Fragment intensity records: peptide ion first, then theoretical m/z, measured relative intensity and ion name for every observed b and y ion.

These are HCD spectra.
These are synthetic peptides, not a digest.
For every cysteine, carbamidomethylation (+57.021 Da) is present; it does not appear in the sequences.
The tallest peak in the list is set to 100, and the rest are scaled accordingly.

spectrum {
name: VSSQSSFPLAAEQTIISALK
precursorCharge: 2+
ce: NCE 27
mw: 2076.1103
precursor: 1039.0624
|| m/z || 相対強度 || 帰属 ||
|| 402.198 || 5.59 || b4 ||
|| 418.266 || 12.54 || y4 ||
|| 489.230 || 5.63 || b5 ||
|| 531.350 || 9.37 || y5 ||
|| 677.901 || 6.73 || y13(2+) ||
|| 723.331 || 13.70 || b7 ||
|| 751.435 || 3.67 || y14(2+) ||
|| 873.540 || 4.18 || y8 ||
|| 933.468 || 3.32 || b9 ||
|| 1002.583 || 8.83 || y9 ||
|| 1004.505 || 4.15 || b10 ||
|| 1073.620 || 23.40 || y10 ||
|| 1144.657 || 15.65 || y11 ||
|| 1257.741 || 3.97 || y12 ||
|| 1354.794 || 100.00 || y13 ||
|| 1501.862 || 12.59 || y14 ||
|| 1588.895 || 7.76 || y15 ||
|| 1675.927 || 6.43 || y16 ||
}

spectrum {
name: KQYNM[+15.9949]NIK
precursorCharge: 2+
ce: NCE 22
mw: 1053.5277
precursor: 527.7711
|| m/z || 相対強度 || 帰属 ||
|| 147.113 || 12.25 || y1 ||
|| 257.161 || 5.79 || b2 ||
|| 454.718 || 7.89 || b7(2+) ||
|| 463.724 || 32.81 || y7(2+) ||
|| 635.318 || 7.40 || y5 ||
|| 795.345 || 6.46 || b6 ||
|| 798.381 || 53.32 || y6 ||
|| 908.429 || 22.03 || b7 ||
|| 926.440 || 100.00 || y7 ||
}

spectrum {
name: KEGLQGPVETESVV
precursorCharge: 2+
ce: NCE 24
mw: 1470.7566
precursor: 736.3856
|| m/z || 相対強度 || 帰属 ||
|| 118.086 || 7.17 || y1 ||
|| 217.155 || 45.36 || y2 ||
|| 258.145 || 4.09 || b2 ||
|| 304.187 || 13.17 || y3 ||
|| 315.166 || 2.35 || b3 ||
|| 428.250 || 27.64 || b4 ||
|| 433.229 || 5.94 || y4 ||
|| 469.751 || 6.79 || b9(2+) ||
|| 520.275 || 17.79 || b10(2+) ||
|| 534.277 || 6.92 || y5 ||
|| 556.309 || 42.92 || b5 ||
|| 584.796 || 34.72 || b11(2+) ||
|| 613.330 || 26.78 || b6 ||
|| 628.312 || 100.00 || b12(2+) ||
|| 663.320 || 13.43 || y6 ||
|| 677.846 || 48.63 || b13(2+) ||
|| 809.452 || 40.48 || b8 ||
|| 859.441 || 6.52 || y8 ||
|| 916.462 || 12.22 || y9 ||
|| 938.494 || 52.88 || b9 ||
|| 1039.542 || 21.79 || b10 ||
|| 1044.521 || 3.89 || y10 ||
|| 1168.584 || 49.41 || b11 ||
|| 1214.626 || 1.93 || y12 ||
|| 1255.616 || 68.55 || b12 ||
|| 1354.685 || 7.90 || b13 ||
}

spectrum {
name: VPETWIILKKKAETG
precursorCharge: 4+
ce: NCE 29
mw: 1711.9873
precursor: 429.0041
|| m/z || 相対強度 || 帰属 ||
|| 177.087 || 18.01 || y2 ||
|| 197.128 || 16.24 || b2 ||
|| 329.878 || 6.51 || y9(3+) ||
|| 381.229 || 21.03 || y7(2+) ||
|| 427.219 || 8.98 || b4 ||
|| 429.599 || 22.23 || y11(3+) ||
|| 437.771 || 53.91 || y8(2+) ||
|| 494.314 || 100.00 || y9(2+) ||
|| 506.296 || 12.44 || y13(3+) ||
|| 538.647 || 78.32 || y14(3+) ||
|| 550.856 || 60.35 || y10(2+) ||
|| 613.298 || 10.91 || b5 ||
|| 633.357 || 39.58 || y6 ||
|| 694.419 || 22.92 || y12(2+) ||
|| 758.940 || 20.18 || y13(2+) ||
|| 761.452 || 39.65 || y7 ||
|| 874.536 || 19.98 || y8 ||
}

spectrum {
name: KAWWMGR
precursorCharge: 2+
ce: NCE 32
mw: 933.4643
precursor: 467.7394
|| m/z || 相対強度 || 帰属 ||
|| 175.119 || 12.05 || y1 ||
|| 200.139 || 8.28 || b2 ||
|| 232.140 || 6.65 || y2 ||
|| 363.181 || 19.24 || y3 ||
|| 368.173 || 0.95 || y5(2+) ||
|| 386.219 || 4.60 || b3 ||
|| 549.260 || 50.34 || y4 ||
|| 572.298 || 0.86 || b4 ||
|| 735.340 || 98.05 || y5 ||
|| 806.377 || 100.00 || y6 ||
}

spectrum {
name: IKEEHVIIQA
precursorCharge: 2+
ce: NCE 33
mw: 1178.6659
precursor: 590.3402
|| m/z || 相対強度 || 帰属 ||
|| 218.114 || 52.83 || y2 ||
|| 242.186 || 10.25 || b2 ||
|| 319.169 || 6.68 || b5(2+) ||
|| 331.198 || 18.21 || y3 ||
|| 368.703 || 36.33 || b6(2+) ||
|| 371.229 || 4.06 || b3 ||
|| 425.245 || 51.81 || b7(2+) ||
|| 481.787 || 25.88 || b8(2+) ||
|| 500.271 || 3.72 || b4 ||
|| 533.798 || 3.16 || y9(2+) ||
|| 545.816 || 16.92 || b9(2+) ||
|| 637.330 || 24.48 || b5 ||
|| 680.409 || 3.33 || y6 ||
|| 736.399 || 82.37 || b6 ||
|| 849.483 || 100.00 || b7 ||
|| 938.494 || 7.01 || y8 ||
|| 962.567 || 68.70 || b8 ||
|| 1066.589 || 2.33 || y9 ||
}

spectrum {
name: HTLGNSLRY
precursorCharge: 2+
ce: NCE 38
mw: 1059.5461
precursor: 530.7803
|| m/z || 相対強度 || 帰属 ||
|| 182.081 || 3.69 || y1 ||
|| 239.114 || 80.18 || b2 ||
|| 338.182 || 5.42 || y2 ||
|| 352.198 || 1.64 || b3 ||
|| 409.219 || 1.19 || b4 ||
|| 440.243 || 37.94 || b8(2+) ||
|| 451.266 || 5.59 || y3 ||
|| 523.262 || 2.00 || b5 ||
|| 538.298 || 7.34 || y4 ||
|| 610.294 || 4.01 || b6 ||
|| 652.341 || 6.76 || y5 ||
|| 709.363 || 54.79 || y6 ||
|| 723.378 || 0.61 || b7 ||
|| 822.447 || 100.00 || y7 ||
|| 879.480 || 10.46 || b8 ||
|| 923.495 || 90.82 || y8 ||
}

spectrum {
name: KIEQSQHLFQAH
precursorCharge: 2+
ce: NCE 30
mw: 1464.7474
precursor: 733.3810
|| m/z || 相対強度 || 帰属 ||
|| 156.077 || 100.00 || y1 ||
|| 227.114 || 42.33 || y2 ||
|| 242.186 || 4.93 || b2 ||
|| 355.172 || 13.79 || y3 ||
|| 371.229 || 6.63 || b3 ||
|| 426.222 || 7.76 || b7(2+) ||
|| 482.764 || 6.76 || b8(2+) ||
|| 484.241 || 1.84 || y8(2+) ||
|| 499.287 || 3.17 || b4 ||
|| 502.241 || 23.06 || y4 ||
|| 548.270 || 2.25 || y9(2+) ||
|| 556.298 || 6.38 || b9(2+) ||
|| 586.320 || 2.20 || b5 ||
|| 612.791 || 23.17 || y10(2+) ||
|| 615.325 || 11.96 || y5 ||
|| 620.328 || 17.85 || b10(2+) ||
|| 655.846 || 16.97 || b11(2+) ||
|| 669.333 || 13.77 || y11(2+) ||
|| 714.378 || 5.14 || b6 ||
|| 752.384 || 14.03 || y6 ||
|| 851.437 || 10.51 || b7 ||
|| 880.442 || 2.84 || y7 ||
|| 964.521 || 13.75 || b8 ||
|| 967.474 || 11.61 || y8 ||
|| 1095.533 || 5.78 || y9 ||
|| 1111.589 || 11.99 || b9 ||
|| 1224.576 || 10.47 || y10 ||
|| 1239.648 || 13.09 || b10 ||
|| 1310.685 || 18.23 || b11 ||
|| 1337.660 || 2.41 || y11 ||
}

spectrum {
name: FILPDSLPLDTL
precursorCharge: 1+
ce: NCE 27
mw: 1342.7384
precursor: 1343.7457
|| m/z || 相対強度 || 帰属 ||
|| 374.244 || 5.72 || b3 ||
|| 558.313 || 100.00 || y5 ||
|| 671.397 || 8.65 || y6 ||
|| 673.356 || 34.08 || b6 ||
|| 786.440 || 31.74 || b7 ||
|| 970.509 || 51.17 || y9 ||
|| 1083.593 || 14.31 || y10 ||
}

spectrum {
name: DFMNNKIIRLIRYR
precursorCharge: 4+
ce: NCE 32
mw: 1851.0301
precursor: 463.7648
|| m/z || 相対強度 || 帰属 ||
|| 175.119 || 7.01 || y1 ||
|| 263.103 || 6.76 || b2 ||
|| 368.245 || 1.81 || y8(3+) ||
|| 448.958 || 8.78 || y10(3+) ||
|| 486.972 || 43.85 || y11(3+) ||
|| 495.322 || 2.34 || y7(2+) ||
|| 530.652 || 100.00 || y12(3+) ||
|| 551.864 || 4.32 || y8(2+) ||
|| 579.675 || 2.92 || y13(3+) ||
|| 615.911 || 2.51 || y9(2+) ||
|| 672.933 || 5.24 || y10(2+) ||
|| 729.954 || 7.87 || y11(2+) ||
}

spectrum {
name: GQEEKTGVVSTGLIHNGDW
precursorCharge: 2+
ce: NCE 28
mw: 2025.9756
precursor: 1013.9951
|| m/z || 相対強度 || 帰属 ||
|| 186.087 || 25.88 || b2 ||
|| 315.130 || 25.90 || b3 ||
|| 444.173 || 32.86 || b4 ||
|| 572.267 || 19.60 || b5 ||
|| 628.247 || 100.00 || y5 ||
|| 673.315 || 30.15 || b6 ||
|| 730.337 || 13.31 || b7 ||
|| 741.331 || 24.76 || y6 ||
|| 768.904 || 26.71 || b15(2+) ||
|| 792.412 || 21.51 || y15(2+) ||
|| 825.926 || 35.86 || b16(2+) ||
|| 829.405 || 34.69 || b8 ||
|| 854.416 || 14.58 || y7 ||
|| 854.437 || 14.58 || b17(2+) ||
|| 856.934 || 24.02 || y16(2+) ||
|| 911.437 || 31.64 || y8 ||
|| 911.950 || 86.91 || b18(2+) ||
|| 921.455 || 20.69 || y17(2+) ||
|| 928.473 || 43.33 || b9 ||
|| 1012.485 || 24.22 || y9 ||
|| 1015.505 || 13.21 || b10 ||
|| 1099.517 || 58.69 || y10 ||
|| 1173.575 || 6.22 || b12 ||
|| 1198.585 || 47.88 || y11 ||
|| 1286.659 || 17.87 || b13 ||
|| 1297.654 || 10.96 || y12 ||
|| 1354.675 || 43.16 || y13 ||
|| 1399.743 || 30.96 || b14 ||
|| 1455.723 || 47.12 || y14 ||
|| 1536.802 || 10.11 || b15 ||
}

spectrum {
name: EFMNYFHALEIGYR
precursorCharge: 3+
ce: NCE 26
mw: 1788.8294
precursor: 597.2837
|| m/z || 相対強度 || 帰属 ||
|| 175.119 || 12.72 || y1 ||
|| 277.118 || 15.49 || b2 ||
|| 395.204 || 38.96 || y3 ||
|| 479.759 || 27.34 || y8(2+) ||
|| 508.288 || 17.30 || y4 ||
|| 553.293 || 42.87 || y9(2+) ||
|| 634.825 || 59.42 || y10(2+) ||
|| 637.330 || 26.27 || y5 ||
|| 691.846 || 97.27 || y11(2+) ||
|| 750.414 || 18.23 || y6 ||
|| 757.366 || 100.00 || y12(2+) ||
|| 821.452 || 16.99 || y7 ||
|| 830.901 || 10.80 || y13(2+) ||
}